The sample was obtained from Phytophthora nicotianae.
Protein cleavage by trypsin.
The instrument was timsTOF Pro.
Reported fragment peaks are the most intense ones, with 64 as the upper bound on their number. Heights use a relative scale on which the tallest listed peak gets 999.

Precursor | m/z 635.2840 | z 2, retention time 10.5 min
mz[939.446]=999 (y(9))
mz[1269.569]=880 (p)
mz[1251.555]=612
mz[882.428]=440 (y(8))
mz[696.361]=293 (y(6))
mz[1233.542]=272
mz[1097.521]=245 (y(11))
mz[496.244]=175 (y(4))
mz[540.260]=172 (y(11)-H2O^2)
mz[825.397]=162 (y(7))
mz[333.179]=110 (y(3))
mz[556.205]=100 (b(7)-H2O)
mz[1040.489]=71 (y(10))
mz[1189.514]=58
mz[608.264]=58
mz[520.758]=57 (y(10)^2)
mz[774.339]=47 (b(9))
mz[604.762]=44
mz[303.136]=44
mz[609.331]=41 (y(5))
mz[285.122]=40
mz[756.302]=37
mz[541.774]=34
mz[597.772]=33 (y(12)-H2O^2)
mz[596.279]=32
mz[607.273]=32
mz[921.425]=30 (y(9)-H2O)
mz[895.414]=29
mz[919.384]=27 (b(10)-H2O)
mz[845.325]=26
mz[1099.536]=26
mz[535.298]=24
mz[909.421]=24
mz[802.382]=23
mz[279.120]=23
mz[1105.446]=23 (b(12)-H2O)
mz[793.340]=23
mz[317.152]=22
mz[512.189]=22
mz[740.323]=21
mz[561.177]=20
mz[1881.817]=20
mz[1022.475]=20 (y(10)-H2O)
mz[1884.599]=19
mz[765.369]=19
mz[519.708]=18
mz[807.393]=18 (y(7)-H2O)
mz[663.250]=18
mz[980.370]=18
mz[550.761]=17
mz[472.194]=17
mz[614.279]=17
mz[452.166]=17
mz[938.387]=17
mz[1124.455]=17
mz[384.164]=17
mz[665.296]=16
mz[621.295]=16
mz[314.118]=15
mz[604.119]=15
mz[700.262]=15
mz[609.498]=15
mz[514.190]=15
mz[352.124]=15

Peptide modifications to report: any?
No, none.

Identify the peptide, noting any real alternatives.
GDGTGGESIYGEK [99%]

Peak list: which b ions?
b9.

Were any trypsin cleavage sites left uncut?
No, none.

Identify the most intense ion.
mz=939.446; ion=y(9); description=the last 9 residues (GGESIYGEK), charge 1+

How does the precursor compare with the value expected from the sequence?
Using the theoretical m/z of 635.2833, one obtains an error of +1.1 ppm.